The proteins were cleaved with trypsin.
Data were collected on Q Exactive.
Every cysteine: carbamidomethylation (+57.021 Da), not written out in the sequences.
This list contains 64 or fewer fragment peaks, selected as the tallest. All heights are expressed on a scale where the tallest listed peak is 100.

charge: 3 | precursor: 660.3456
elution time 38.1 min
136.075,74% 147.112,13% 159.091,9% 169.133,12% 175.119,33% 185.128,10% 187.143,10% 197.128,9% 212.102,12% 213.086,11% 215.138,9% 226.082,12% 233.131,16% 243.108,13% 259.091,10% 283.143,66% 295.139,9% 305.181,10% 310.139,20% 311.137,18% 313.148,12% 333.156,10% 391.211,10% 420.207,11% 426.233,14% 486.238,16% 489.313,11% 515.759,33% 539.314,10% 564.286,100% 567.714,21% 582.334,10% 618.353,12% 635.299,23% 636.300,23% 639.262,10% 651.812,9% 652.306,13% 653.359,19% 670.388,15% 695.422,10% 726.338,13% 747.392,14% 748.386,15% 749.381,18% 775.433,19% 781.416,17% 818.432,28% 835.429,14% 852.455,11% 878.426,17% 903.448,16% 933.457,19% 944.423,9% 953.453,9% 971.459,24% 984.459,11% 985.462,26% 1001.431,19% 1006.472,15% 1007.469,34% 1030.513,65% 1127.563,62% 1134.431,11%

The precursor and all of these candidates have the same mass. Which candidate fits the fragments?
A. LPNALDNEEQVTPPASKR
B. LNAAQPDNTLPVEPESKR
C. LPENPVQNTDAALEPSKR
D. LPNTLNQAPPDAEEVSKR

Answer: D
The b and y ions that match come to 2 for A, 2 for B, 2 for C and 15 for D.

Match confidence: 0.99
Ion assignments: 175.119 (y1), 295.139 (internal PNT-H2O), 310.139 (internal PPD), 313.148 (internal PNT), 426.233 (b4), 489.313 (y4), 515.759 (y9++), 539.314 (b5), 564.286 (y10++), 618.353 (y5), 639.262 (internal PPDAEE), 653.359 (b6), 747.392 (y6), 781.416 (b7), 818.432 (y7), 835.429 (b8-NH3), 852.455 (b8), 933.457 (y8), 1030.513 (y9), 1127.563 (y10)